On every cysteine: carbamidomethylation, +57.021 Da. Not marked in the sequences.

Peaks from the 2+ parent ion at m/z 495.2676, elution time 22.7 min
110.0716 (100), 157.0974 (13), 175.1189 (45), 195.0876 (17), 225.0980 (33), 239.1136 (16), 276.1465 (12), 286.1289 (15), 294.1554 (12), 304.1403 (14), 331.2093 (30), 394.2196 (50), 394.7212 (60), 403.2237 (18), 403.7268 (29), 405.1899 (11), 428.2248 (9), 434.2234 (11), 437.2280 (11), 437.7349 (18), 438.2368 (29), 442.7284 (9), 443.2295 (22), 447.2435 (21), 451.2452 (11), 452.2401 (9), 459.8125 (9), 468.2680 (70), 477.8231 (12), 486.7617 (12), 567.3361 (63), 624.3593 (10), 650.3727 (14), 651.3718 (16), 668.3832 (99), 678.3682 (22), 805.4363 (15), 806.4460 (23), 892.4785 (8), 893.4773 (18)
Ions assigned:
- y1, 175.1189
- y3, 331.2093
- y4, 468.2680
- y5, 567.3361
- y6, 668.3832
- y7, 805.4363
- y7^2, 403.2237
- y8, 892.4785
- y4-17, 451.2452
- y6-18, 650.3727
- y7-18^2, 394.2196
- y8-18^2, 437.7349
- b3-18, 304.1403
- b4-18, 405.1899
- a2, 157.0974
- a3, 294.1554
- int(HG), 195.0876
- int(SH), 225.0980
- int(HT), 239.1136
- immonium H, 110.0716
First choice: PSHTVHGVR
ID confidence: very high, 99%
Alternatives: none
Chemical formula: C42H68N16O12
Calculated mass: 988.5203 Da
Matched intensity: 65%
Protein: HEPACAM family member 2 (HEPACAM2, A8MVW5)
Location: 37-45
Protein's organism: Homo sapiens
Neutral mass: 988.521 Da

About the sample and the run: Source organism: Homo sapiens. Note that fragmentation was by HCD.